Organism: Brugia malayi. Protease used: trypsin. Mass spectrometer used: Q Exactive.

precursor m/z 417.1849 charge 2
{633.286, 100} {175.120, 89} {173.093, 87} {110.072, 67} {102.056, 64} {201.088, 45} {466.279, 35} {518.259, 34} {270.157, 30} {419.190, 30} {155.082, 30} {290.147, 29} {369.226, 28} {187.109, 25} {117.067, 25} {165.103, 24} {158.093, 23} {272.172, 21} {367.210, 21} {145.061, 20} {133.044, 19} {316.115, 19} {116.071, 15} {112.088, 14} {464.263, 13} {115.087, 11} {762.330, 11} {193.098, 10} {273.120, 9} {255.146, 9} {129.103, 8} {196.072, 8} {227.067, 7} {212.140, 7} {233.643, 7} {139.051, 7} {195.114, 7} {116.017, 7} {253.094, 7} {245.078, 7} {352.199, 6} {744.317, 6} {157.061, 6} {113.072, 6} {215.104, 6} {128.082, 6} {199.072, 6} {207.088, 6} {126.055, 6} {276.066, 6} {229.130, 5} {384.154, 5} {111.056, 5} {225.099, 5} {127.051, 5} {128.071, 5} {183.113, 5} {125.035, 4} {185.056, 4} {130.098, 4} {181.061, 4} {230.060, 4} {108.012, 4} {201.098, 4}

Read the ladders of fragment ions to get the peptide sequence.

The precursor is at m/z 417.1849, its charge is 2+, and its neutral mass is 832.355 Da.

The y ladder begins at 19.018 (water plus a proton) and is read from the C-terminus:
y1 175.120: +156.102 = R
y2 290.147: +115.027 = D
y3 419.190: +129.043 = E
y4 518.259: +99.069 = V
y5 633.286: +115.027 = D
y6 762.330: +129.044 = E
MH+ exceeds the last y ion by 71.03, corresponding to A

b ions read from the N-terminal end; the starting point is a proton (1.007):
b2 201.088: +200.081 = a gap that could be A + E
b3 316.115: +115.027 = D

Peptide: AEDVEDR | calculated mass: 832.356 Da.

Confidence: almost certain
Fragment ions:
y1: 175.120
y2: 290.147
y3: 419.190
y4: 518.259
y5: 633.286
y6: 762.330
b2: 201.088
b3: 316.115
y1-NH3: 158.093
y2-NH3: 273.120
y6-H2O: 744.317
a2: 173.093
int(DV-CO): 187.109
int(DV): 215.104
int(ED-H2O): 227.067
int(ED): 245.078
imm E: 102.056
imm R-NH3: 112.088